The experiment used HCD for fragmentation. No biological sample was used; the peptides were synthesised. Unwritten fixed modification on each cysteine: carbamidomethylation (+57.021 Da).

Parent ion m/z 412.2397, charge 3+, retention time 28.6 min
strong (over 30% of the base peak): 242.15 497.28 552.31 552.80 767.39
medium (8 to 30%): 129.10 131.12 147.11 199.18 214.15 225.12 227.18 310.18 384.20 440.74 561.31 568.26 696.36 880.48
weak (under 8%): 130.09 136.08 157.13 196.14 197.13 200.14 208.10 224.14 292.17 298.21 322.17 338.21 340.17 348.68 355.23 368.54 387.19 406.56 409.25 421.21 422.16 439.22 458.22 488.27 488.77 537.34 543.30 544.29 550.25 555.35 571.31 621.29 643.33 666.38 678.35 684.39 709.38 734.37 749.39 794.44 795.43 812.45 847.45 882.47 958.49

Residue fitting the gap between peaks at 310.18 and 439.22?
The gap is 129.04, which matches glutamate (E), residue mass 129.04.

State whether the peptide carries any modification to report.
None.

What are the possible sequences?
LQLLAKEEYK [99%]

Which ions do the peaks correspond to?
[(129.10, "y1-H2O"), (130.09, "y1-NH3"), (136.08, "imm. Y"), (147.11, "y1"), (199.18, "int(LL-CO)"), (200.14, "int(AK)"), (214.15, "a2"), (224.14, "b2-H2O"), (225.12, "b2-NH3"), (227.18, "int(LL)"), (242.15, "b2"), (292.17, "y2-H2O"), (298.21, "int(LLA)"), (310.18, "y2"), (338.21, "b3-NH3"), (340.17, "y5-NH3++"), (348.68, "y5++"), (355.23, "b3"), (384.20, "y6++"), (387.19, "int(KEE)"), (406.56, "p-NH3+++"), (421.21, "y3-H2O"), (422.16, "int(EEY)"), (439.22, "y3"), (440.74, "y7++"), (458.22, "int(AKEE)"), (488.77, "y8-NH3++"), (497.28, "y8++"), (550.25, "y4-H2O"), (552.31, "y9-H2O++"), (552.80, "y9-NH3++"), (561.31, "y9++"), (568.26, "y4"), (678.35, "y5-H2O"), (696.36, "y5"), (749.39, "y6-H2O"), (767.39, "y6"), (880.48, "y7")]

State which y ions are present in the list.
y1, y2, y3, y4, y5, y6, y7, y8 and y9.